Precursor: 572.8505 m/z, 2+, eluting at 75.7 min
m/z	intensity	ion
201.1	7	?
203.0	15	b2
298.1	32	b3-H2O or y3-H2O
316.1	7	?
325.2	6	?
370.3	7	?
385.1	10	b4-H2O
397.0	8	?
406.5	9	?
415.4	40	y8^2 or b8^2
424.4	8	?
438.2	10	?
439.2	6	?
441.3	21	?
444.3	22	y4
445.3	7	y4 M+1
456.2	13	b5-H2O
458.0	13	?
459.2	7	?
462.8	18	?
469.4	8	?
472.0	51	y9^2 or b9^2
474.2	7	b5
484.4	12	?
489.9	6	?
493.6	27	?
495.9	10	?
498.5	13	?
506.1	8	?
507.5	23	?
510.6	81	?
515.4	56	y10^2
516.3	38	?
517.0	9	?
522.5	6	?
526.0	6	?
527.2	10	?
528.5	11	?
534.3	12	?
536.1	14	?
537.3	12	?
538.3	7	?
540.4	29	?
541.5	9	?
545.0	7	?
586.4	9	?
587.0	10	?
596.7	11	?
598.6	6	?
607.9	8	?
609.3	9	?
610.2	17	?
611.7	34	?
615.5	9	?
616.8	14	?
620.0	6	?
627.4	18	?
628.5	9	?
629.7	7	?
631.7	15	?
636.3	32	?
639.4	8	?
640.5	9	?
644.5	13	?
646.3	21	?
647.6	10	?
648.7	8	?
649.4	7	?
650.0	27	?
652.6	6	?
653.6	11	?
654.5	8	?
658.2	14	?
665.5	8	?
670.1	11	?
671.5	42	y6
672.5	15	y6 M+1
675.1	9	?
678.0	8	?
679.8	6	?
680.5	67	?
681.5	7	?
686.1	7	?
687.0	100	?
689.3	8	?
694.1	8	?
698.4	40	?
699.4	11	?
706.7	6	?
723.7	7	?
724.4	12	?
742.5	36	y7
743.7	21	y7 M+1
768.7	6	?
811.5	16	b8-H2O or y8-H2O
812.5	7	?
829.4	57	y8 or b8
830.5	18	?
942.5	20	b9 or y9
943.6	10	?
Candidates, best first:
- DSLSAVKKLAL (prob. 99%)
Mods: none
Chemical formula: C51H93N13O16
Intensity explained: 28%
Bond coverage: 5 of 10
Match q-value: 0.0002
Protein match: Multifunctional protein ura1 (ura1, Q09794)
Protein's organism: Schizosaccharomyces pombe
Order not fixed by the main ion series: L3-S4, V6-K7, K8-L11

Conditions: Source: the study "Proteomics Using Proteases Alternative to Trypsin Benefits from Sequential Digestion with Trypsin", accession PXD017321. The sample comes from Schizosaccharomyces pombe OY26. The sample: strain: oy26; material: whole cell lysate; extract: in-gel digest with AspN. Digestion of the proteins employed Asp-N. Acquisition: CID on LTQ Orbitrap Elite. The fragment scans are low resolution (about ±0.5 m/z).